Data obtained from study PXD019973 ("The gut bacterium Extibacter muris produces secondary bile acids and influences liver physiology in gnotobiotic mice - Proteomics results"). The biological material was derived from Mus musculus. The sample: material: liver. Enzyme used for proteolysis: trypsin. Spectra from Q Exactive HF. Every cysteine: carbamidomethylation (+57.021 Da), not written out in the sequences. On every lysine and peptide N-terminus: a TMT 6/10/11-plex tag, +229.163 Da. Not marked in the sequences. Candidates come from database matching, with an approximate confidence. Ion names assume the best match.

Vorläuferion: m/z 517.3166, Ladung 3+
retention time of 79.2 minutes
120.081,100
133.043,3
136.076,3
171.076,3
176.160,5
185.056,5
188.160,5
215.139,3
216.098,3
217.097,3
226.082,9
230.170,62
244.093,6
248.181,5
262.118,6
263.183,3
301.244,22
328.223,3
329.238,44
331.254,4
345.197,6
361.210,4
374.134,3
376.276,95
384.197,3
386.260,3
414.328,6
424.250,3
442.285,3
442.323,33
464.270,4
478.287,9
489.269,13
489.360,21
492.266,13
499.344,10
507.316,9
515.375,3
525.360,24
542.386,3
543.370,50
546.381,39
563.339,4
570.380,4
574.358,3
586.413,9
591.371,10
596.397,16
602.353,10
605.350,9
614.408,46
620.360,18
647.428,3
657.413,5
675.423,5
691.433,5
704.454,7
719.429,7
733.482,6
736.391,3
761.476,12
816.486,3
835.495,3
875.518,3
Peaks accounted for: y1 376.276, y2 489.360, y3 546.381, y4 675.423, b1 329.238, b2 442.323, b3 543.370, b4 614.408, b5 761.476, b6 875.518, y4-H2O 657.413, y9-H2O^2 602.353, b3-H2O 525.360, b4-H2O 596.397, a1 301.244, a2 414.328, a3 515.375, a4 586.413, a5 733.482, internal IT 215.139, internal NE-CO 216.098, internal NE-H2O 226.082, internal NE 244.093, internal FN 262.118, imm(F) 120.081, tag ion 230.170
Candidate: VITAFNEGLK
Certainty: 0.99
Theoretical neutral mass: 1548.9281 Da
Precursor mass error: -0.1 ppm
Share of listed intensity explained: 76%
Cleavages seen: 9 of 9
Measured neutral mass: 1548.928 Da
Order not shown by the fragments: none